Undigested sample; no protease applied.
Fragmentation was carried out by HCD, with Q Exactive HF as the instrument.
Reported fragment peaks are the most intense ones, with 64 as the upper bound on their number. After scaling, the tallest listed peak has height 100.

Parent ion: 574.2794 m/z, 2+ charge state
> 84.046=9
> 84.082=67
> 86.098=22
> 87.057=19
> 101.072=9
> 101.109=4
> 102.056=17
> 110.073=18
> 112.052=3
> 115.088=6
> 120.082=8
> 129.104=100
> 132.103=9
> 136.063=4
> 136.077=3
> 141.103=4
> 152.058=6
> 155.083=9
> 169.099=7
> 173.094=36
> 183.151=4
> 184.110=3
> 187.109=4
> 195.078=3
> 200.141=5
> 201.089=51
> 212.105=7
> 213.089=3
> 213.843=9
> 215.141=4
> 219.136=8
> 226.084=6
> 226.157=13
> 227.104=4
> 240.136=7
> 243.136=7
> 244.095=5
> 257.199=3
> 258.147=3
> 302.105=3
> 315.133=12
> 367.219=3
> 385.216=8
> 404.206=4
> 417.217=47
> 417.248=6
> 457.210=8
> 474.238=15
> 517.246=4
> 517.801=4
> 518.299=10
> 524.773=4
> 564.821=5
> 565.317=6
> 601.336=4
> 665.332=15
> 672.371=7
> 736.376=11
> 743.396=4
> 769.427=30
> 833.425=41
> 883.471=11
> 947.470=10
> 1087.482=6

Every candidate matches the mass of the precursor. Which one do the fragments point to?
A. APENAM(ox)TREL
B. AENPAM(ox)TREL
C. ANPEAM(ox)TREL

B, that is, AENPAM(ox)TREL.

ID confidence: very strong, 99%
Peak annotations: 84.046 E-18 immonium, 86.098 L/I immonium, 87.057 N immonium, 102.056 E immonium, 132.103 y1, 173.094 a2, 201.089 b2, 243.136 y2-18, 315.133 b3, 385.216 y7-64^2, 417.217 y7^2, 417.248 y3, 474.238 y8^2, 518.299 y4, 601.336 y5-64, 665.332 y5, 672.371 y6-64, 736.376 y6, 769.427 y7-64, 833.425 y7, 883.471 y8-64, 947.470 y8